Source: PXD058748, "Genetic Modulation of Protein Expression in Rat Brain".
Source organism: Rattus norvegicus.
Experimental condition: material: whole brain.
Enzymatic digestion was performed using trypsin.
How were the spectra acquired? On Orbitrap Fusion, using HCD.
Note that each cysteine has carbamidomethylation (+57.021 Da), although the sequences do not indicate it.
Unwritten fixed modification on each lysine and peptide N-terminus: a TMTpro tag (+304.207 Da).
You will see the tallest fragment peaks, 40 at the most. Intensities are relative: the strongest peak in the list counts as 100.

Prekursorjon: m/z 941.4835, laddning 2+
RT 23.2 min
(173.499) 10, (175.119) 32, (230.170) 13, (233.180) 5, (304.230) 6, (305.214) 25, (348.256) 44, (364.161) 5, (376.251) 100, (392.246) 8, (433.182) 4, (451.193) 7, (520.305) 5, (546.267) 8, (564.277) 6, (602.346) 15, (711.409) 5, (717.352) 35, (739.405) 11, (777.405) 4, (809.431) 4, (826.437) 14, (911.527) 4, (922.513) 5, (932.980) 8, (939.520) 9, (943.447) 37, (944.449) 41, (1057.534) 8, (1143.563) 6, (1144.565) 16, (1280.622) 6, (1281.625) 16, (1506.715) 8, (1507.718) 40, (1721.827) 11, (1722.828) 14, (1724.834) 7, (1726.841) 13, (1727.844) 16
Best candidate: APEHSIPEPTQTDR
Confidence: 99%
Modifications: only the fixed ones
Molecular formula: C74[13C]7H129N21[15N]2O28
Monoisotopic mass: 1880.9553 Da
Precursor mass error: -1.5 ppm
Explained intensity: 65%
Bonds covered: 7 of 13
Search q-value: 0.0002
Measured neutral mass: 1880.952 Da
Order not fixed by the main ion series: P2-E3, P7-E8, P9-D13
Identified fragments: b1 at 376.251; a1 at 348.256; y8 isotope at 944.449; y8 at 943.447; y6 at 717.352; y1 at 175.119; whole tag at 305.214; b3 at 602.346; b5 at 826.437; b4 at 739.405; b6 at 939.520; y13 at 1506.715; int(PEHS) at 451.193; y10 at 1143.563; y11 at 1280.622; int(PEHSI) at 564.277; int(PEH) at 364.161; a4 at 711.409; a6 at 911.527